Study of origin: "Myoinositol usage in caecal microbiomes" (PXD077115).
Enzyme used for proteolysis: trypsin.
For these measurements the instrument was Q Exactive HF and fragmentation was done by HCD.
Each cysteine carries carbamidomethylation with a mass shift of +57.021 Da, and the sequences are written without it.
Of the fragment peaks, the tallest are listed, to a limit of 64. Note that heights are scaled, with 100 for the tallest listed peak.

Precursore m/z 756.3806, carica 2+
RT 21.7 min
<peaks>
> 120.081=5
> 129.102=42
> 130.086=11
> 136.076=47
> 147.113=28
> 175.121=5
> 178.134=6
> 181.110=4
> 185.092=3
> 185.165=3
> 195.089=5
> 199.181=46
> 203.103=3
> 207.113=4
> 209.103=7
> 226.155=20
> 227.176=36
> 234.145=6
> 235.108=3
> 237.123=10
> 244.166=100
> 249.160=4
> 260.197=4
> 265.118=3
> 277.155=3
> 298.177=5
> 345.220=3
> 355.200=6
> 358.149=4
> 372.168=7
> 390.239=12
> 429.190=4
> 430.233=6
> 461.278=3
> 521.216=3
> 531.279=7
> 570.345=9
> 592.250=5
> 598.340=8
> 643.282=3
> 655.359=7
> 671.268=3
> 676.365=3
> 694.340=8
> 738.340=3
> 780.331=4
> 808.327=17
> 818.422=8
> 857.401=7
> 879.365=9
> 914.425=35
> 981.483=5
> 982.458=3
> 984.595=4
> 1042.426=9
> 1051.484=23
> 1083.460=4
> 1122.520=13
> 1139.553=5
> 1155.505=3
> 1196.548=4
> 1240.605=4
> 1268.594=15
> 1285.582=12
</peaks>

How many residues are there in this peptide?
The peptide is 13 residues long.

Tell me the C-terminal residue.
K (lysine).

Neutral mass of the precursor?
By the relation M = (m/z − 1.00728) × 2, M is 1510.747 Da.

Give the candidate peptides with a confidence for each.
LLYAHGYYTGEPK (99%)

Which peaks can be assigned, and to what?
129.10 (y1-18), 130.09 (y1-17), 136.08 (Imm-Y), 147.11 (y1), 181.11 (int(AH-28)), 195.09 (int(HG)), 199.18 (a2), 207.11 (int(YA-28)), 209.10 (int(AH)), 226.16 (y2-18), 227.18 (b2), 235.11 (int(YA)), 237.12 (int(YT-28)), 244.17 (y2), 249.16 (int(LY-28)), 265.12 (int(YT)), 277.16 (int(LY)), 355.20 (y3-18), 358.15 (int(HGY)), 372.17 (int(YAH)), 390.24 (b3), 429.19 (int(YAHG)), 430.23 (y4), 461.28 (b4), 521.22 (int(HGYY)), 531.28 (y5), 570.35 (a5), 598.34 (b5), 655.36 (b6), 694.34 (y6), 818.42 (b7), 857.40 (y7), 914.43 (y8), 981.48 (b8), 1051.48 (y9), 1122.52 (y10), 1139.55 (b10), 1240.61 (a11), 1268.59 (b11), 1285.58 (y11)

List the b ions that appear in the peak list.
b2, b3, b4, b5, b6, b7, b8, b10 and b11.

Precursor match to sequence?
Error in ppm: +0.7 (calculated m/z 756.3801).